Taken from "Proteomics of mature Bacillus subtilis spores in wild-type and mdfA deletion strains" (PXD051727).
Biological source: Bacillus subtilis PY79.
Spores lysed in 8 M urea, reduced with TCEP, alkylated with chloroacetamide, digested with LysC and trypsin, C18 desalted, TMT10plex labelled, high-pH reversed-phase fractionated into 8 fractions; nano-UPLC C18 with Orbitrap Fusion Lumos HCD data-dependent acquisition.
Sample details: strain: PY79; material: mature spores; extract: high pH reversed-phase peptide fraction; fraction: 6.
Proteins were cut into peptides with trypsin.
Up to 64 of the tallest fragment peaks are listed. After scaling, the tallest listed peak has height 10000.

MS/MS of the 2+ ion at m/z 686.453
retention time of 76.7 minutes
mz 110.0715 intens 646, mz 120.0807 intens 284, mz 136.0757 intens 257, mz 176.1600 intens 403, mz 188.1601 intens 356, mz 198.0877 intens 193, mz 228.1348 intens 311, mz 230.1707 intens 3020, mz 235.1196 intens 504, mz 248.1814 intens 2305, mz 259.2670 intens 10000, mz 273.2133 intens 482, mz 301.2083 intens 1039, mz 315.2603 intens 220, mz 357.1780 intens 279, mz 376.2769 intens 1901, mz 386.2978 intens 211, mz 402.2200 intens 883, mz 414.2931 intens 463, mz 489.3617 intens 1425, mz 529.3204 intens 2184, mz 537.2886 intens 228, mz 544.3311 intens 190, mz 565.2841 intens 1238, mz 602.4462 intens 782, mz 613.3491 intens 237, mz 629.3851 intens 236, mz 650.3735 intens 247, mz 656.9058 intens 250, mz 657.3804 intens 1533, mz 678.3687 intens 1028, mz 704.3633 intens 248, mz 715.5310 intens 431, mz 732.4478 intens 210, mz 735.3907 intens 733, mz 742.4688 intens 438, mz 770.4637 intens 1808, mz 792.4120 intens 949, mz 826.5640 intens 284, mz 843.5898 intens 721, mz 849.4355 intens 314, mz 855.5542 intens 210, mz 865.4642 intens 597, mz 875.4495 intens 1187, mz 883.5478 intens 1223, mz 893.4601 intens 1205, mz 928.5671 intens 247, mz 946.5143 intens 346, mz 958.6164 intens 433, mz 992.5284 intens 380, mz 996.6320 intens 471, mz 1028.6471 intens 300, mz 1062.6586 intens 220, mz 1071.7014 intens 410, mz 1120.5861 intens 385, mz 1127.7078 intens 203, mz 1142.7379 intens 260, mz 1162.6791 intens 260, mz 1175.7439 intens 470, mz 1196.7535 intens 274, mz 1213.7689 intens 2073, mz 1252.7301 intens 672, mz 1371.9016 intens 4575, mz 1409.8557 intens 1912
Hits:
1) [TMT6plex]-ALDQLILK[TMT6plex] 99%
Chemical formula: C58[13C]8H116N12[15N]2O16
Calculated mass: 1370.8903 Da
Matched intensity: 43%
Bonds covered: 7 of 7
Species: Bacillus subtilis
Measured neutral mass: 1370.891 Da
Order not shown by the fragments: none
Peak assignments:
mz 110.0715 intens 646 [?], mz 120.0807 intens 284 [?], mz 136.0757 intens 257 [?], mz 176.1600 intens 403 [?], mz 188.1601 intens 356 [?], mz 198.0877 intens 193 [?], mz 228.1348 intens 311 [?], mz 230.1707 intens 3020 [whole tag], mz 235.1196 intens 504 [?], mz 248.1814 intens 2305 [?], mz 259.2670 intens 10000 [?], mz 273.2133 intens 482 [a1], mz 301.2083 intens 1039 [b1], mz 315.2603 intens 220 [?], mz 357.1780 intens 279 [internal LDQ], mz 376.2769 intens 1901 [y1], mz 386.2978 intens 211 [a2], mz 402.2200 intens 883 [?], mz 414.2931 intens 463 [b2], mz 489.3617 intens 1425 [y2], mz 529.3204 intens 2184 [b3], mz 537.2886 intens 228 [?], mz 544.3311 intens 190 [?], mz 565.2841 intens 1238 [?], mz 602.4462 intens 782 [y3], mz 613.3491 intens 237 [?], mz 629.3851 intens 236 [a4], mz 650.3735 intens 247 [?], mz 656.9058 intens 250 [?], mz 657.3804 intens 1533 [b4], mz 678.3687 intens 1028 [?], mz 704.3633 intens 248 [?], mz 715.5310 intens 431 [y4], mz 732.4478 intens 210 [?], mz 735.3907 intens 733 [?], mz 742.4688 intens 438 [a5], mz 770.4637 intens 1808 [b5], mz 792.4120 intens 949 [?], mz 826.5640 intens 284 [y5-NH3], mz 843.5898 intens 721 [y5], mz 849.4355 intens 314 [?], mz 855.5542 intens 210 [a6], mz 865.4642 intens 597 [?], mz 875.4495 intens 1187 [?], mz 883.5478 intens 1223 [b6], mz 893.4601 intens 1205 [?], mz 928.5671 intens 247 [?], mz 946.5143 intens 346 [?], mz 958.6164 intens 433 [y6], mz 992.5284 intens 380 [?], mz 996.6320 intens 471 [b7], mz 1028.6471 intens 300 [?], mz 1062.6586 intens 220 [?], mz 1071.7014 intens 410 [y7], mz 1120.5861 intens 385 [?], mz 1127.7078 intens 203 [?], mz 1142.7379 intens 260 [?], mz 1162.6791 intens 260 [?], mz 1175.7439 intens 470 [?], mz 1196.7535 intens 274 [?], mz 1213.7689 intens 2073 [?], mz 1252.7301 intens 672 [?], mz 1371.9016 intens 4575 [parent], mz 1409.8557 intens 1912 [?]